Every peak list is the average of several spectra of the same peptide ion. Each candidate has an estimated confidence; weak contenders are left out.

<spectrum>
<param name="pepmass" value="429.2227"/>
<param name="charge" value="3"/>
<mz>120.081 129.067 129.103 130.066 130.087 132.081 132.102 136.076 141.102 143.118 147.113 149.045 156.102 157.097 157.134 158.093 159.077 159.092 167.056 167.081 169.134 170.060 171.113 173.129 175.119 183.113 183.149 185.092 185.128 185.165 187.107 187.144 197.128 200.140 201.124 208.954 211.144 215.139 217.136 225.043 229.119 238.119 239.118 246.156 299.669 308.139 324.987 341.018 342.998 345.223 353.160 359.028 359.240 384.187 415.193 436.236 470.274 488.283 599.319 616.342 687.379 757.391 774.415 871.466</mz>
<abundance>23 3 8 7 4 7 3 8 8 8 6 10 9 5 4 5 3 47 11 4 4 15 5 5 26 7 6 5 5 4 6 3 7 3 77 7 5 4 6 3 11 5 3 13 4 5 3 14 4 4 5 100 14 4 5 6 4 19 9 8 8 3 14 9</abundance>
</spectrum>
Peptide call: DIWPSAQEIAR (confidence 99%)
Modified residues: none
Calculated mass: 1284.6463 Da
Matched intensity: 46%
From protein: Aconitate hydratase A (acnA, P25516)
Residues: 586-596
Organism: Escherichia coli
Order taken from the database: D1-I2
Labelled peaks:
157.097,internal-PS-CO
157.134,internal-IA-CO
158.093,y1-NH3
159.077,internal-SA
159.092,immonium W
167.081,internal-PS-H2O
175.119,y1
185.092,internal-PS
185.128,internal-IA
201.124,a2
229.119,b2
246.156,y2
299.669,y5-H2O 2+
359.240,y3
384.187,internal-PSAQ
436.236,y8 2+
470.274,y4-H2O
488.283,y4
599.319,y5-NH3
616.342,y5
687.379,y6
757.391,y7-NH3
774.415,y7
871.466,y8

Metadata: The sample was sourced from Escherichia coli. Fragmentation was carried out by HCD.